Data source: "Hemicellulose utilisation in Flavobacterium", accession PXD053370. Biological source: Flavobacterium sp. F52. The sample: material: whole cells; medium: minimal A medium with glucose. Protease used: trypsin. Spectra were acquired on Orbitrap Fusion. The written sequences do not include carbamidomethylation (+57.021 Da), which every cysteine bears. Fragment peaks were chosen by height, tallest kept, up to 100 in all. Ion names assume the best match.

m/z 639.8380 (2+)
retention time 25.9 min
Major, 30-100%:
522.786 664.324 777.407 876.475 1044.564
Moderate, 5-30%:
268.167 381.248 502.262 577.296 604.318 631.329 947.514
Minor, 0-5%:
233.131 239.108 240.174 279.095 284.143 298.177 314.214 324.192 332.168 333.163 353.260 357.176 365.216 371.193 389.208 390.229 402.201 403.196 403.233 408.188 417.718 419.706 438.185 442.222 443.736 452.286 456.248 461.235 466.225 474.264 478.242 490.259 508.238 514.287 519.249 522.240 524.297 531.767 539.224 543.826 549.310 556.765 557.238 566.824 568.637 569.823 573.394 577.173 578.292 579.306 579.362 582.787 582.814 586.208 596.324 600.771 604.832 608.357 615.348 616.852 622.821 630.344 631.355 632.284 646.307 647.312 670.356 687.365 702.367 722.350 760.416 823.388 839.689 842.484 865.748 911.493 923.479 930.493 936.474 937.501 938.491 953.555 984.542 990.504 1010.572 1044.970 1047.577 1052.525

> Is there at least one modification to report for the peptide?
Modifications to report: none.

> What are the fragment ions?
mz,ion
268.167,internal PAV
381.248,internal PAVI
389.208,y(7)^2
403.196,b(4)
403.233,y(3)
474.264,y(9)^2
490.259,y(4)
502.262,b(5)
522.786,y(10)^2
577.296,y(5)
604.318,y(11)^2
615.348,b(6)
631.329,precursor-NH3^2
646.307,y(6)-H2O
664.324,y(6)
777.407,y(7)
876.475,y(8)
930.493,y(9)-NH3
947.514,y(9)
1044.564,y(10)

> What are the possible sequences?
1. AYPAVISSSVER, 99%

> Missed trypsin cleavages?
Zero missed sites.

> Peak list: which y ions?
y3, y4, y5, y6, y7, y8, y9, y10 and y11.

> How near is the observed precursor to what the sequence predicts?
Error -0.1 ppm vs. calculated m/z 639.8381.